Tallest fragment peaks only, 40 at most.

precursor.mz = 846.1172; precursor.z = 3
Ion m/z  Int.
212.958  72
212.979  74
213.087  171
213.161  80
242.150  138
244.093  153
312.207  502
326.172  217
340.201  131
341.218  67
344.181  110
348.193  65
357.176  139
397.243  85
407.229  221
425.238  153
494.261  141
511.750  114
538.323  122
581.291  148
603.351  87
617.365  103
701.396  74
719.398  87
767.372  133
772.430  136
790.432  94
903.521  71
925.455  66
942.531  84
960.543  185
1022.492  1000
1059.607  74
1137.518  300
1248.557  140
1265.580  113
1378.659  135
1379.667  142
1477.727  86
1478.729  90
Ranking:
1. ETLVLYALGVVLQDPGTWSSPYK, 0.99
Modifications: none; Molecular formula: C119H182N26O35; Calculated mass: 2535.3261 Da; Bond coverage: 14 of 22; From protein: Cytochrome P450 20A1 (CYP20A1, Q5E980); Protein's organism: Bos taurus; Observed mass: 2535.330 Da; Residues whose order the peaks leave open: E1-L3, V4-Y6, P15-T17, P21-K23
Annotated peaks: 213.087: b2-H2O, 213.161: internal LV, 242.150: internal LQ, 244.093: internal QD, 326.172: b3-H2O, 341.218: internal VLQ, 344.181: b3, 348.193: internal LYA, 357.176: internal LQD, 407.229: y3, 425.238: b4-H2O, 494.261: y4, 511.750: y9²⁺, 538.323: b5-H2O, 581.291: y5, 719.398: b6, 767.372: y6, 772.430: b7-H2O, 790.432: b7, 903.521: b8, 942.531: b9-H2O, 960.543: b9, 1022.492: y9, 1059.607: b10, 1137.518: y10, 1248.557: y11-NH3, 1265.580: y11, 1378.659: y12, 1379.667: y12 M+1, 1477.727: y13, 1478.729: y13 M+1

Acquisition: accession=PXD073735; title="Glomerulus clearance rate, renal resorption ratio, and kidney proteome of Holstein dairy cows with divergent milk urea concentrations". The sample under study is from Bos taurus. Sample details: strain: German Holstein; material: kidney cortex and medulla; medium: total mixed ration, 15% crude protein. The proteins underwent trypsin digestion. The data come from Q Exactive HF.